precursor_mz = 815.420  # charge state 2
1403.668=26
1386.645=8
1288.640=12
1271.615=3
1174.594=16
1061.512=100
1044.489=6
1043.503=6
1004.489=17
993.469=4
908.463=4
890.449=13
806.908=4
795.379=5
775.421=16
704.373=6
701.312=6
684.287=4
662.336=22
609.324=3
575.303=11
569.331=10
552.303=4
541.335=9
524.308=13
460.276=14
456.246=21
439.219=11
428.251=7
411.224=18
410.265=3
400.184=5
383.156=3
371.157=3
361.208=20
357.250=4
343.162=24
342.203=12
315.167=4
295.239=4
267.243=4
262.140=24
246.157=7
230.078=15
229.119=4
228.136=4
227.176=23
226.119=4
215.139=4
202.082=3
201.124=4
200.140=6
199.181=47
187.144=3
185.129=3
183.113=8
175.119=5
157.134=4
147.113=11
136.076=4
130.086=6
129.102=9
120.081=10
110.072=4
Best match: LLDNLGNDLSN[+0.9840]VVDK
Probability: 99%
Competing matches: nothing close
Chemical formula: C69H116N18O27
Theoretical neutral mass: 1628.8257 Da
Explained intensity: 81%
Protein's organism: Homo sapiens
Residues the ladder does not order: none
Explained peaks:
y1 147.11
y2 262.14
y3 361.21
y4 460.28
y5 575.30
y6 662.34
y7 775.42
y8 890.45
y9 1004.49
y10 1061.51
y11 1174.59
y12 1288.64
y13 1403.67
b2 227.18
b3 342.20
b4 456.25
b5 569.33
y1-H2O 129.10
y1-NH3 130.09
y10-H2O 1043.50
y10-NH3 1044.49
y12-NH3 1271.62
y13-NH3 1386.65
b4-NH3 439.22
b5-NH3 552.30
b6-NH3 609.32
a2 199.18
a4 428.25
a5 541.34
precursor-NH3 2+ 806.91
internal LS-H2O 183.11
internal NL-CO 200.14
internal LS 201.12
internal DN-CO 202.08
internal NL 228.14
internal LD 229.12
internal DN 230.08
internal LDN 343.16
internal DNLG 400.18

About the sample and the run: Origin (species): Homo sapiens. Conditions of this sample: material: stimulated saliva; extract: LysC and trypsin digest; method: nano-LC C18 reversed phase, Q Exactive HF, top12 DDA HCD. These are HCD spectra.